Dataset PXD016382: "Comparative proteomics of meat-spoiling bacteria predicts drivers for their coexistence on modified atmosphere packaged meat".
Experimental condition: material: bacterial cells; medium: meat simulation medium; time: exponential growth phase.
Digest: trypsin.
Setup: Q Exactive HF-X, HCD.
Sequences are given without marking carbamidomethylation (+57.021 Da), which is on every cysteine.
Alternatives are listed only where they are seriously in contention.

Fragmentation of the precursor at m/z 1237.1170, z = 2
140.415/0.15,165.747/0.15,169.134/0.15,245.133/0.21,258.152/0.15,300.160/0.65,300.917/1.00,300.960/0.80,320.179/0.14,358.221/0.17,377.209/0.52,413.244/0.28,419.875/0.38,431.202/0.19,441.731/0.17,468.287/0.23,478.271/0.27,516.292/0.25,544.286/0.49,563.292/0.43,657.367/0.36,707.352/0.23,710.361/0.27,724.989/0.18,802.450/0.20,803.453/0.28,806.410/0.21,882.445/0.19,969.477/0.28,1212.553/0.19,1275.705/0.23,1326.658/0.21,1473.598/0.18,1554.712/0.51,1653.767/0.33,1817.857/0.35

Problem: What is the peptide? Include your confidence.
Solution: IGELMLYVNDLDQSATFWTEK
Certainty: very strong

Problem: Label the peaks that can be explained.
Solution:
* 245.133 = int(LM)
* 258.152 = y2-H2O
* 300.160 = b3
* 358.221 = int(LML)
* 377.209 = y3
* 413.244 = b4
* 431.202 = int(GELM)
* 516.292 = a5
* 544.286 = b5
* 563.292 = y4
* 657.367 = b6
* 710.361 = y5
* 882.445 = y7
* 969.477 = y8
* 1212.553 = y10
* 1554.712 = y13
* 1653.767 = y14

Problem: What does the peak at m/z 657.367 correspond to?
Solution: At m/z 657.367 the ion is b6, which denotes the first 6 residues (IGELML), charge 1+.